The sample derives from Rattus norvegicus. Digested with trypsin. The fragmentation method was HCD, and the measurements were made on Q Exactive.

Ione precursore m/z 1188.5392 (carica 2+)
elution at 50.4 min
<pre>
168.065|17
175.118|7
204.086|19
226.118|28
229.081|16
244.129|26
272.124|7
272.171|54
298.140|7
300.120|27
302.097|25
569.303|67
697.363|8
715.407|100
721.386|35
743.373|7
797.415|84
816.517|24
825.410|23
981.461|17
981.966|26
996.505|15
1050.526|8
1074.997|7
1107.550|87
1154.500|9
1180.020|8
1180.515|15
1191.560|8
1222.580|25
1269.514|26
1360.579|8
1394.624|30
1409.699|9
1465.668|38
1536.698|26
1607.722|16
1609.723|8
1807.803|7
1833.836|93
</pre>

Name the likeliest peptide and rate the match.
  [+42.0106]-ADADKPEAAAGDDGPQQQPAEPR [99%]

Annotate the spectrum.
175.118 → y1
226.118 → internal PQ
229.081 → b2
244.129 → internal DK
272.124 → a3
272.171 → y2
298.140 → internal PEA
300.120 → b3
302.097 → internal DAD
569.303 → y5
697.363 → y6
825.410 → y7
981.461 → y19++
981.966 → y19++ 13C
1050.526 → y9
1107.550 → y10
1154.500 → b12
1180.020 → prec-NH3++
1180.515 → prec-NH3++ 13C
1222.580 → y11
1269.514 → b13
1394.624 → y13
1465.668 → y14
1536.698 → y15
1607.722 → y16
1833.836 → y18